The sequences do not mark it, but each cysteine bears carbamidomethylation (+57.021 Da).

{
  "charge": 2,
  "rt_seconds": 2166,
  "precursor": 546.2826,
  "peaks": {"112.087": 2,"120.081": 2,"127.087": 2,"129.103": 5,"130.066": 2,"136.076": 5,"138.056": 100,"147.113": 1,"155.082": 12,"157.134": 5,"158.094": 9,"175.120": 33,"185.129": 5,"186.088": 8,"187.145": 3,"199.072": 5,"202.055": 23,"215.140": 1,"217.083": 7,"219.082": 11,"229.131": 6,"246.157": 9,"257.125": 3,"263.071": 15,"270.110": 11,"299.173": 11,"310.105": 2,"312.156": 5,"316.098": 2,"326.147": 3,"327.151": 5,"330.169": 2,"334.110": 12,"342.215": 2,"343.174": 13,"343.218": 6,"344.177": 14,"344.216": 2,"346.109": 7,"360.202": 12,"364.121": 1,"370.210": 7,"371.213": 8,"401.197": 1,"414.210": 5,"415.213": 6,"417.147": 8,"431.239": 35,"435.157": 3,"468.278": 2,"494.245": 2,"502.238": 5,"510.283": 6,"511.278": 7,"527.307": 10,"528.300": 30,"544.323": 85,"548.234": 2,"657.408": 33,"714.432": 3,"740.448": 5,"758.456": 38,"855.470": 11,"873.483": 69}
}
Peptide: AM(ox)DTILANAR (99%)
PTMs: oxidation on M2; Formula: C44H78N14O16S; Bonds covered: 8 of 9; Source protein: Glucosamine-6-phosphate deaminase 1 (GNPDA1, P46926); Position in protein: 163-172; Protein's organism: Homo sapiens; Precursor neutral mass: 1090.551 Da; Residues the ladder does not order: A1-M2
Matched peaks: R-NH3 immonium at 112.087, b2-CH4SO at 155.082, internal LA-CO at 157.134, y1-NH3 at 158.094, y1 at 175.120, internal LA at 185.129, internal AN at 186.088, internal TI-CO at 187.145, internal DT-H2O at 199.072, internal TI at 215.140, internal DT at 217.083, b2 at 219.082, y2-NH3 at 229.131, y2 at 246.157, internal ANA at 257.125, internal M(ox)D at 263.071, b3-CH4SO at 270.110, internal LAN at 299.173, internal DTI-H2O at 312.156, b3-H2O at 316.098, internal DTI at 330.169, b3 at 334.110, y3-NH3 at 343.174, internal M(ox)DT-H2O at 346.109, y3 at 360.202, internal M(ox)DT at 364.121, internal LANA at 370.210, y4-NH3 at 414.210, b4-H2O at 417.147, y4 at 431.239, b4 at 435.157, y5 at 544.323, y6 at 657.408, y7-H2O at 740.448, y7 at 758.456, y8-H2O at 855.470, y8 at 873.483

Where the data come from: Source organism: Homo sapiens. Note that fragmentation was by HCD.